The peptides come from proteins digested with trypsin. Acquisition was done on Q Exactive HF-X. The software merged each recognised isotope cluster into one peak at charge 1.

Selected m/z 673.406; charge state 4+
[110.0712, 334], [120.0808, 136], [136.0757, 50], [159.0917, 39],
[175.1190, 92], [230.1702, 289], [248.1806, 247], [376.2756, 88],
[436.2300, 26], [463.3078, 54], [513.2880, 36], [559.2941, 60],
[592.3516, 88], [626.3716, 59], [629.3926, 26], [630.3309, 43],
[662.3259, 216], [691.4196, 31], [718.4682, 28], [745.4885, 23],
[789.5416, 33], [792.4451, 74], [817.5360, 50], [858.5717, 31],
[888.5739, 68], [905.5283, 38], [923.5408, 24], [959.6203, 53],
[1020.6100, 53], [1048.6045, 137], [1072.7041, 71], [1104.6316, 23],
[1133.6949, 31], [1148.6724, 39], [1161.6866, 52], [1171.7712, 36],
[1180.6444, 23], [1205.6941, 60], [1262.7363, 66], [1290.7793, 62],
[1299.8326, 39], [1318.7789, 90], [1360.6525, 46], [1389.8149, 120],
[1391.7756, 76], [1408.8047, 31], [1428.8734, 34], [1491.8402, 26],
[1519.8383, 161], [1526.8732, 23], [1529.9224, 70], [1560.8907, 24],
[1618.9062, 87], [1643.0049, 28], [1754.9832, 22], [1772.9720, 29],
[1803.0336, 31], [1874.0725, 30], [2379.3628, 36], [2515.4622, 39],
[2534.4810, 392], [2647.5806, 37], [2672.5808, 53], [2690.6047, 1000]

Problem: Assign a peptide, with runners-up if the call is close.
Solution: (+229.16)-MK(+229.16)VAC(+57.02)ITEQVLTLVNK(+229.16)R
Reliability: 99%
Could also be: none close

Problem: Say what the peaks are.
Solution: 175.1190: y1; 230.1702: whole tag; 629.3926: y3-NH3; 718.4682: b2; 745.4885: y4; 789.5416: a3; 817.5360: b3; 858.5717: y5; 888.5739: b4; 959.6203: y6; 1020.6100: a5; 1048.6045: b5; 1072.7041: y7; 1133.6949: a6; 1161.6866: b6; 1171.7712: y8; 1262.7363: b7; 1299.8326: y9; 1391.7756: b8; 1428.8734: y10; 1491.8402: a9; 1519.8383: b9; 1529.9224: y11; 1618.9062: b10; 1643.0049: y12; 1803.0336: y13; 1874.0725: y14; 2690.6047: prec

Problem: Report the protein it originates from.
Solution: Dolichyl-diphosphooligosaccharide--protein glycosyltransferase subunit 1 (RPN1, P04843), residues 473 to 489.